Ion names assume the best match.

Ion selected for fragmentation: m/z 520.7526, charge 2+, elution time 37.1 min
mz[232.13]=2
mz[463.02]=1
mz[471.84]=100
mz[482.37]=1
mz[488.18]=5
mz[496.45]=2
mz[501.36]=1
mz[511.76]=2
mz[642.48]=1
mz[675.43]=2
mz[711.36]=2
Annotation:
- precursor-H3PO4 2+, 471.84
- b5-H3PO4, 711.36
- precursor-H2O 2+, 511.76
- y2, 232.13
Sequence: [+229.1629]-SLPDS[+79.9663]GR
Confidence: 80%
Close rivals: [+229.1629]-S[+79.9663]LPDSGR (confidence 5%)
The peaks do not settle the modification site.

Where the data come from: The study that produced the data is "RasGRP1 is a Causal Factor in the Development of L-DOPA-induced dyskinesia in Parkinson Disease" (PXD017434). The sample was taken from Mus musculus. Sample conditions: material: striatum; treatment: L-DOPA; extract: phosphopeptide enrichment (Fe-NTA). Enzyme used for proteolysis: trypsin. The peptide ions were fragmented by CID; the mass spectrometer was Orbitrap Fusion. MS2 resolution: low (0.5 m/z tolerance).